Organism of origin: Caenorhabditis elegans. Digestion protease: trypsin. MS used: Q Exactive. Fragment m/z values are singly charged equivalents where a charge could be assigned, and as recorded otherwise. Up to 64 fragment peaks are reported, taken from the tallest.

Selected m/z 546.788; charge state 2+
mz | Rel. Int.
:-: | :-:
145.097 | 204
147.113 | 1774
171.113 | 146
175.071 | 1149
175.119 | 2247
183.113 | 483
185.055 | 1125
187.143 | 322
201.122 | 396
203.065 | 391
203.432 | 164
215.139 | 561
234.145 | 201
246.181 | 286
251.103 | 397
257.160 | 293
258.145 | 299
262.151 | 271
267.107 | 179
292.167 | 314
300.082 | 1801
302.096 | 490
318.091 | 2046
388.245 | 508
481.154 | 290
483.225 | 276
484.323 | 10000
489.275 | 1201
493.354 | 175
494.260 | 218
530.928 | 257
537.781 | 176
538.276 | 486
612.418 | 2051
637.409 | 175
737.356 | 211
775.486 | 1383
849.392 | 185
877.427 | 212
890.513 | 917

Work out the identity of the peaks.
{"a2": 175.071, "y1": 175.119, "b2-H2O": 185.055, "b2": 203.065, "y2-NH3": 257.160, "YK internal": 292.167, "b3-H2O": 300.082, "b3": 318.091, "y6(2+)": 388.245, "b4": 481.154, "y4": 484.323, "y8(2+)": 489.275, "precursor-H2O(2+)": 537.781, "precursor-NH3(2+)": 538.276, "y5": 612.418, "y6": 775.486, "y7": 890.513}

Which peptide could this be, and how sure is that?
DSDYKPIVR
Chance of being right: 99%

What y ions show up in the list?
y1, y4, y5, y6, y7 and y8.

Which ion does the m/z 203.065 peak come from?
What appears at m/z 203.065 is b2, namely the first 2 residues (DS), charge 1+.

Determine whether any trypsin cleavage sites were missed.
Zero missed sites.

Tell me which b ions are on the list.
b2, b3 and b4.